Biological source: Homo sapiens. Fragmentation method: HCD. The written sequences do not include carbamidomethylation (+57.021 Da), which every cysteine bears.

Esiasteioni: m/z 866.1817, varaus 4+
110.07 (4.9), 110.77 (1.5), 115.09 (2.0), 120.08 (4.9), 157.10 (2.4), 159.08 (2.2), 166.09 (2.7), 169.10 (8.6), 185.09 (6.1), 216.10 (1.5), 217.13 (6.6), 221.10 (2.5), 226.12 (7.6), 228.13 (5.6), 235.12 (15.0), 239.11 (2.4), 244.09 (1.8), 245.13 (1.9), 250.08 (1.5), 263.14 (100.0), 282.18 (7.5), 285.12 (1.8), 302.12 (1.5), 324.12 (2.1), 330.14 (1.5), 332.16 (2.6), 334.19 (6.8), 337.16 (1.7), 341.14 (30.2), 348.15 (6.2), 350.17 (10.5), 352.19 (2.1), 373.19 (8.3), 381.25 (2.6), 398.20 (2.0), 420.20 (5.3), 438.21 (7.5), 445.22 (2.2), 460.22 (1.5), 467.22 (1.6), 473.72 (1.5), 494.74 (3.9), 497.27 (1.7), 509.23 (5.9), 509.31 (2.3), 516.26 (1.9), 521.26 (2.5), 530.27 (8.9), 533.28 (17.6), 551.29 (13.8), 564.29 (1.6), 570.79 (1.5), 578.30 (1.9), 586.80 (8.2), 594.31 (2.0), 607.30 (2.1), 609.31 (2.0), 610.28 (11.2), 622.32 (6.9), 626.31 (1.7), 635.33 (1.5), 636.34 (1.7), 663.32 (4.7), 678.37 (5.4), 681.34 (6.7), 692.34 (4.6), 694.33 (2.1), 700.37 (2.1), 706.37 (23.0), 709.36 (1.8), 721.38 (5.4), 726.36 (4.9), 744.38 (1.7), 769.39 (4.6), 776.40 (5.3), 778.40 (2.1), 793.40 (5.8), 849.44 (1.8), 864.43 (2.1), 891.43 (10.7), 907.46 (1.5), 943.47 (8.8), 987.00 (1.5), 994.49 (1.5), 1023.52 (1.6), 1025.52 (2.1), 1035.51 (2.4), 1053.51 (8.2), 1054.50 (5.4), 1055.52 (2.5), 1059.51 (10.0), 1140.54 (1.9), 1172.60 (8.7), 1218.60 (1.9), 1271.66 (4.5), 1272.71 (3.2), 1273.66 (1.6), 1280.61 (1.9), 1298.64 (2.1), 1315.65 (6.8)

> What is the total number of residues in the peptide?
Number of residues: 33.

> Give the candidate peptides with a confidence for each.
AQHTLPQDPAIVQSSLGSASASPFQPHVPYSPF
Reliability: near certain

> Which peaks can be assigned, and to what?
ion	m/z
y1	166.09
y2	263.14
y3	350.17
y5	610.28
y6	709.36
y8	943.47
y10	1218.60
y11	1315.65
b3	337.16
b4	438.21
b5	551.29
b7	776.40
b8	891.43
b9++	494.74
b10	1059.51
b10++	530.27
b11	1172.60
b11++	586.80
b12	1271.66
b12++	636.34
b13++	700.37
y2-H2O	245.13
y3-H2O	332.16
y9-H2O	1053.51
y9-NH3	1054.50
y11-NH3	1298.64
b4-H2O	420.20
b5-H2O	533.28
b10-H2O++	521.26
b11-NH3++	578.30
b15-H2O++	778.40
b18-NH3++	907.46
int SP-CO	157.10
int SA	159.08
int PA	169.10
int SP	185.09
int QS	216.10
int HT-H2O	221.10
int PQ	226.12
int VQ	228.13
int PH	235.12
int HT	239.11
int QD	244.09
int PAI	282.18
int PYS-H2O	330.14
int PHV	334.19
int PQD	341.14
int PYS	348.15
int PFQ	373.19
int PAIV	381.25
int SPFQ	460.22
int PQDPA	509.23
int PAIVQ	509.31
int PFQPH	607.30
int PQDPAI	622.32
int PHVPYS	681.34
int PFQPHV	706.37
imm. H	110.07
imm. F	120.08

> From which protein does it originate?
Protein LSM14 homolog B (LSM14B, Q9BX40), residues 85 to 117.